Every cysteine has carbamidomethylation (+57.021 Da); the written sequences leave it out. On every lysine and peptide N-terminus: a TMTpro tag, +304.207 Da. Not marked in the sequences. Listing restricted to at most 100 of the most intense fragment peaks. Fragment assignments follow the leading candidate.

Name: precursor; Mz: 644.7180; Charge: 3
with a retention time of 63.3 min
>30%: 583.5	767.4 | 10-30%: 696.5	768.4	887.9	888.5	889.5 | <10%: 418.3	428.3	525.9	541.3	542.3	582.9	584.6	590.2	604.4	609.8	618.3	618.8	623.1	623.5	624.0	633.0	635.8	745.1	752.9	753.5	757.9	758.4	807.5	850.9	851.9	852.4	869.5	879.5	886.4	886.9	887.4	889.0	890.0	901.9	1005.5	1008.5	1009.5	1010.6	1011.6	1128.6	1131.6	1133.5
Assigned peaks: 541.3 (y5) | 542.3 (y5 M+1) | 583.5 (b5++) | 696.5 (b7++) | 752.9 (b8++) | 767.4 (y7) | 768.4 (y7 M+1)
Ranked matches:
1) LAEKDPELPVGR - almost certain
PTMs: only the fixed ones
Monoisotopic mass: 1931.1337 Da
Cleavages seen: 3 of 11
Measured neutral mass: 1931.132 Da
Residues the ladder does not order: L1-D5, P6-E7, P9-R12

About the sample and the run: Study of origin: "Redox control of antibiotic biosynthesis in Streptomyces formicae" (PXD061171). Source organism: Streptomyces formicae. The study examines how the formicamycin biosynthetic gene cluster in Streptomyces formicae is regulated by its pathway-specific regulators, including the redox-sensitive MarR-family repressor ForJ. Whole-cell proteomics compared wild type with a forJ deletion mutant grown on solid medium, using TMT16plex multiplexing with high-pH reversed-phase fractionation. Conditions of this sample: material: whole-cell biomass; medium: SFM agar; time: 5 days growth. Cleavage enzyme: trypsin. Recorded with CID fragmentation (instrument: Orbitrap Eclipse). Expect fragment mass errors of up to 0.5 m/z.